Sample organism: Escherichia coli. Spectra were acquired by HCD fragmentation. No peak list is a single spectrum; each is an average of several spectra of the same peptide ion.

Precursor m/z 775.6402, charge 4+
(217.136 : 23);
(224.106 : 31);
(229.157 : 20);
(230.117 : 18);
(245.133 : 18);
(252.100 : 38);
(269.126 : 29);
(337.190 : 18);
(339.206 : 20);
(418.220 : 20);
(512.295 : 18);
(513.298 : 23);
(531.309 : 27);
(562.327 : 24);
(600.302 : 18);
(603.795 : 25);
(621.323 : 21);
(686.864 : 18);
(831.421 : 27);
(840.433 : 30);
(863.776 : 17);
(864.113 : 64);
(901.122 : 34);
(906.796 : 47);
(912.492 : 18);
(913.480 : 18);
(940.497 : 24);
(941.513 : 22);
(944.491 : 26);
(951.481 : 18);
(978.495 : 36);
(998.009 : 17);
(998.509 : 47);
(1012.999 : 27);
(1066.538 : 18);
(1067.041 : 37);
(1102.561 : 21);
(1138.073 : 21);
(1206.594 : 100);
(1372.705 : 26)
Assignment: N[Deamidated]GPLQAMLAAHDGPVLGLHPMFGPDSGSLAK
Estimated confidence: 90%
Mods: deamidation on N1
Formula: C137H215N37O41S2
Theoretical neutral mass: 3098.5318 Da
Bonds covered: 8 of 30
Assignments:
562.327  y6
831.421  y9
978.495  y10
1206.594  y12
603.795  y12(2+)
940.497  y19(2+)
998.009  y20(2+)
1066.538  y21(2+)
863.776  y26(3+)
252.100  b3-H2O
951.481  b10-NH3
339.206  int. PLQ
1067.041  y21(2+)+i